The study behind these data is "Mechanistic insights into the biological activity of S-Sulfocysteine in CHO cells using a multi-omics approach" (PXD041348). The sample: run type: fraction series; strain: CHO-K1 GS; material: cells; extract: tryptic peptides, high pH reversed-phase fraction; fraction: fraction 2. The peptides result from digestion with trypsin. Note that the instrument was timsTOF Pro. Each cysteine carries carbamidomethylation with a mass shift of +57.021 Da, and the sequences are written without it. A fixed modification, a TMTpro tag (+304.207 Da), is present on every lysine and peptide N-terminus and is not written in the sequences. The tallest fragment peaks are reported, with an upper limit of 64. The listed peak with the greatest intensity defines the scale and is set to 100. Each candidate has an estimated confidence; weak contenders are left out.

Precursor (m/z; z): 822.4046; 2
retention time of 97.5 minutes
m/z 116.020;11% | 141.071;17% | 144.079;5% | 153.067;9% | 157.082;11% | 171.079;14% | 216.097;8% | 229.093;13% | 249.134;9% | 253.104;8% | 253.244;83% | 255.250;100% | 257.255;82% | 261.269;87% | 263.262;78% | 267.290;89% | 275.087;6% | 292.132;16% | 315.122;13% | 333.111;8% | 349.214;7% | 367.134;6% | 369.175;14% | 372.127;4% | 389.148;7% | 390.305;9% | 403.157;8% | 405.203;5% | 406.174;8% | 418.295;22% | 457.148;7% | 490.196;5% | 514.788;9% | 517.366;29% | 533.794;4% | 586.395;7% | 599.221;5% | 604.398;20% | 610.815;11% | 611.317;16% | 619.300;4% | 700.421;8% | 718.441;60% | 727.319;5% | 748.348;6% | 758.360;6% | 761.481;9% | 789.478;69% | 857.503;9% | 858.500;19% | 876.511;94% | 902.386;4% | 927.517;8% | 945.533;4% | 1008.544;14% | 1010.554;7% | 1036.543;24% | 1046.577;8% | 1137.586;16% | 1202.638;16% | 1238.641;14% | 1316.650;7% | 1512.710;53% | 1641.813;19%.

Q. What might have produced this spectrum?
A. IVSNASCTTNCL
Match confidence: confident

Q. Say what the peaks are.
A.
b6: 876.51
b5: 789.48
b4: 718.44
b11: 1512.71
b2: 517.37
b7: 1036.54
b1: 418.30
b3: 604.40
b6-H2O: 858.50
b8: 1137.59
y2: 292.13
a7: 1008.54
b9: 1238.64
a5: 761.48
a1: 390.31
y3: 406.17
y3-NH3: 389.15
y4-NH3: 490.20